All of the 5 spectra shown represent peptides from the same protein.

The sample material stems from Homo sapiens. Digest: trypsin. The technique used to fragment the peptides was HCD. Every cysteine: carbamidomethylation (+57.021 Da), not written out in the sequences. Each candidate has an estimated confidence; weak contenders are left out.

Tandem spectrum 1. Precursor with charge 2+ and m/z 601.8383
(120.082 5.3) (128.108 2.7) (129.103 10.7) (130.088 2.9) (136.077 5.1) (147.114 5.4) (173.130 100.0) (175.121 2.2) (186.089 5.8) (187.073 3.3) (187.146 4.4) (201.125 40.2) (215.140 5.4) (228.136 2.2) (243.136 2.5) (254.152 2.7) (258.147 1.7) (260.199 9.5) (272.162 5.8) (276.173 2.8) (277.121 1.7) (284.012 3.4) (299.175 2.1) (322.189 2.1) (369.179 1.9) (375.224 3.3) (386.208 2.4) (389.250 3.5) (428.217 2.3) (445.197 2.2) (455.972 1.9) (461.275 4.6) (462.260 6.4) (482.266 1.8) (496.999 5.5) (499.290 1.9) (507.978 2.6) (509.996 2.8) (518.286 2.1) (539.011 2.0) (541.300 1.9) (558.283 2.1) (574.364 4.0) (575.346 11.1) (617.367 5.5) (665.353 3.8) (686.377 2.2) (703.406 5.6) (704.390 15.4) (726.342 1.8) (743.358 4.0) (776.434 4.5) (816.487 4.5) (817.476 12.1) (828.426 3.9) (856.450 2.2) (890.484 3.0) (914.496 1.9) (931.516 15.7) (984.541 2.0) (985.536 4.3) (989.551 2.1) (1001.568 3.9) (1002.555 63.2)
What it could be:
1. TVANLELSN(+0.98)IK (firm, 99%)
Peaks accounted for:
y1 147.114
y2 260.199
y3 375.224
y4 462.260
y5 575.346
y6 704.390
y7 817.476
y8 931.516
y9 1002.555
b2 201.125
b3 272.162
b4 386.208
b5 499.290
y1-H2O 129.103
y1-NH3 130.088
y6-H2O 686.377
y8-NH3 914.496
y9-H2O 984.541
y9-NH3 985.536
b3-H2O 254.152
b4-NH3 369.179
b5-NH3 482.266
a2 173.130
int(AN) 186.089
int(LE-CO) 215.140
int(NL) 228.136
int(LE) 243.136
int(ANL) 299.175
int(ANLE) 428.217
int(ELSN(+0.98)) 445.197

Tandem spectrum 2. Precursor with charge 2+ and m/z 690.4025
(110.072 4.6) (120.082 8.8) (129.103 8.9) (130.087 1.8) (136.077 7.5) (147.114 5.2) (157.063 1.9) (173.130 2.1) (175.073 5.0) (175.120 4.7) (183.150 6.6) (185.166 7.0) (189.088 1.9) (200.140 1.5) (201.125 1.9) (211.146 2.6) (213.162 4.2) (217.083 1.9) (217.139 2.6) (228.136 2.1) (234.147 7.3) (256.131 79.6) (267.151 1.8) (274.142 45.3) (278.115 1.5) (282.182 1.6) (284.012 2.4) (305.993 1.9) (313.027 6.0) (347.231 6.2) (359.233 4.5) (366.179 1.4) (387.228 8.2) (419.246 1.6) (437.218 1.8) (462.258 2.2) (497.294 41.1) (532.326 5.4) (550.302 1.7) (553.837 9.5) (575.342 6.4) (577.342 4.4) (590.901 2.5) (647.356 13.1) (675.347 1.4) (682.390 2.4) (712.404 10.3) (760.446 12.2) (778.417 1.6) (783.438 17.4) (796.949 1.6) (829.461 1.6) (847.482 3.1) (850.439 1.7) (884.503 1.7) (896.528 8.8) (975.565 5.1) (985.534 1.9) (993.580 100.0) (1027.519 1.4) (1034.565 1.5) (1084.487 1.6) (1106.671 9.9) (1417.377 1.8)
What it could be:
1. SSVLPIAHLN(+0.98)ISK (firm, 99%)
Peaks accounted for:
y1 147.114
y2 234.147
y3 347.231
y4 462.258
y5 575.342
y6 712.404
y7 783.438
y8 896.528
y9 993.580
y9 2+ 497.294
y10 1106.671
y10 2+ 553.837
b2 175.073
b3 274.142
b4 387.228
y1-H2O 129.103
y1-NH3 130.087
y9-H2O 975.565
b2-H2O 157.063
b3-H2O 256.131
a4 359.233
int(IS-CO) 173.130
int(LP-CO) 183.150
int(VL-CO) 185.166
int(IS) 201.125
int(LP) 211.146
int(VL) 213.162
int(PIA) 282.182
int(HLN(+0.98)) 366.179
int(PIAH) 419.246
int(AHLN(+0.98)) 437.218
int(PIAHL) 532.326
int(PIAHLN(+0.98)) 647.356
imm H 110.072

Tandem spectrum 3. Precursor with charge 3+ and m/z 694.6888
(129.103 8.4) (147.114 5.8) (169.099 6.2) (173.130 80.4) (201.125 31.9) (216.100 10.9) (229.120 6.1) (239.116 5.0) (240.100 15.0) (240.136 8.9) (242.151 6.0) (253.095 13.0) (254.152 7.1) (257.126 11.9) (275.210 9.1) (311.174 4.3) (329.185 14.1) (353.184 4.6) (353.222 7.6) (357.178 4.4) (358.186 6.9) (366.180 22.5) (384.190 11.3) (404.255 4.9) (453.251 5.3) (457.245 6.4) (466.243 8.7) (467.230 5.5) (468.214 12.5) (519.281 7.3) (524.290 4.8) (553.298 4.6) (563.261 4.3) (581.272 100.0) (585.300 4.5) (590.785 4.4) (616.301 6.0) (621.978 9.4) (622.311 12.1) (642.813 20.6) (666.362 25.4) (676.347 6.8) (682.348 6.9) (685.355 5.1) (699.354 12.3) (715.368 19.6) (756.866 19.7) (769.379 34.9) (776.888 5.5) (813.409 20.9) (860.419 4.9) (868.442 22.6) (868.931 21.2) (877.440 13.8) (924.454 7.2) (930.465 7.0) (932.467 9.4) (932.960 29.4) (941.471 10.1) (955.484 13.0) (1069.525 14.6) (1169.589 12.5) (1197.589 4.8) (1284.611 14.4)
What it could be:
1. SLQQLDISQNSVSYDEKK (firm, 99%)
Peaks accounted for:
y1 147.114
y2 275.210
y3 404.255
y4 519.281
y5 682.348
y6 769.379
y7 868.442
y8 955.484
y9 1069.525
y10 1197.589
y11 1284.611
y11 2+ 642.813
y12 2+ 699.354
y13 2+ 756.866
y14 2+ 813.409
y15 2+ 877.440
y15 3+ 585.300
y16 2+ 941.471
b2 201.125
b3 329.185
b4 457.245
b6 685.355
y1-H2O 129.103
y10-NH3 2+ 590.785
y15-NH3 2+ 868.931
y16-H2O 2+ 932.467
y16-NH3 2+ 932.960
b3-H2O 311.174
b5-NH3 553.298
a2 173.130
int(SQ) 216.100
int(LD) 229.120
int(LQ) 242.151
int(QQ) 257.126
int(QLD) 357.178

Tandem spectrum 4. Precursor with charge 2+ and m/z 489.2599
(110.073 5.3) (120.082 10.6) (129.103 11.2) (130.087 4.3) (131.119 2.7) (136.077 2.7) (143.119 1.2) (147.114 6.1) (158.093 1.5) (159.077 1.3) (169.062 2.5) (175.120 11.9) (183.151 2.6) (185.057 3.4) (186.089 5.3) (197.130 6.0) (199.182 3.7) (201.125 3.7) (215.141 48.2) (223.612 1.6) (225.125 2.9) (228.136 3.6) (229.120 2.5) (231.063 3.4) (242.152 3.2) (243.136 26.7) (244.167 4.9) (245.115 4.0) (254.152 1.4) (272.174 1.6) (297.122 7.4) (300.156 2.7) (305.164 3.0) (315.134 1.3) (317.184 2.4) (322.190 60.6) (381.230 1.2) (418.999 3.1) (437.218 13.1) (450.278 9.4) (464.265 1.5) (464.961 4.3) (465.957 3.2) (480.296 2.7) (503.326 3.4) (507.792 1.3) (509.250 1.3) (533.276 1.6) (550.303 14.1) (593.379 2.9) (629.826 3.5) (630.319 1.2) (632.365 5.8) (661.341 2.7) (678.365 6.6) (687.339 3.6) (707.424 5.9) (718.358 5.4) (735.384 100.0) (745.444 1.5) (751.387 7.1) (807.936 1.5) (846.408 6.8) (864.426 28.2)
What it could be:
1. LQ(+0.98)GQLDFR (firm, 99%)
Peaks accounted for:
y1 175.120
y2 322.190
y3 437.218
y4 550.303
y5 678.365
y6 735.384
y7 864.426
b2 243.136
b3 300.156
y1-NH3 158.093
y2-NH3 305.164
y4-NH3 533.276
y5-NH3 661.341
y6-NH3 718.358
b2-H2O 225.125
a2 215.141
int(GQ) 186.089
int(LD-CO) 201.125
int(LD) 229.120
int(QL) 242.152
int(Q(+0.98)GQ) 315.134
imm F 120.082

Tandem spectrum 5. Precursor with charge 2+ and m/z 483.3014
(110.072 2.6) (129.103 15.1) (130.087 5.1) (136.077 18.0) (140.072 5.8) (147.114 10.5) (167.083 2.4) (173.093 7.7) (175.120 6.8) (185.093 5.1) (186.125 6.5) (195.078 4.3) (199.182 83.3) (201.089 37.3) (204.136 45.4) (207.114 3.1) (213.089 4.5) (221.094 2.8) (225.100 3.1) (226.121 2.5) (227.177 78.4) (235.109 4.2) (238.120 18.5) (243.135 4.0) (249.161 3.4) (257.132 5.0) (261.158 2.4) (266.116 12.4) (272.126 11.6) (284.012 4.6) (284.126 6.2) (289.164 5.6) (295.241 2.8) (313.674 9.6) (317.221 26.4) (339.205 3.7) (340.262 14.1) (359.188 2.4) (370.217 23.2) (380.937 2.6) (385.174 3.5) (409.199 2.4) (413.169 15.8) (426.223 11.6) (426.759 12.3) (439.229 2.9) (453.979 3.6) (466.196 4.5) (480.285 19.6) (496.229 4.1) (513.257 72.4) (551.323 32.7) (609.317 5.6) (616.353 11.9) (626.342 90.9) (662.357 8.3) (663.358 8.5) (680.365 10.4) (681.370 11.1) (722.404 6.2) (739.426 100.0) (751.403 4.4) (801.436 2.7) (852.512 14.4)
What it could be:
1. ILIISHNR (firm, 99%)
Peaks accounted for:
y1 175.120
y2 289.164
y3 426.223
y4 513.257
y4 2+ 257.132
y5 626.342
y5 2+ 313.674
y6 739.426
y6 2+ 370.217
y7 852.512
y7 2+ 426.759
b2 227.177
b3 340.262
y3-NH3 409.199
y4-NH3 496.229
y5-NH3 609.317
y6-NH3 722.404
a2 199.182
int(SH) 225.100
imm H 110.072

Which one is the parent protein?
Toll-like receptor 1 (TLR1, Q15399).

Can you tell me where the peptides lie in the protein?
ILIISHNR (73-80), SSVLPIAHLNISK (154-166), TVANLELSNIK (212-222), LQGQLDFR (283-290), SLQQLDISQNSVSYDEKK (399-416).

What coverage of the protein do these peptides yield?
7% coverage, from 58 of 786 residues.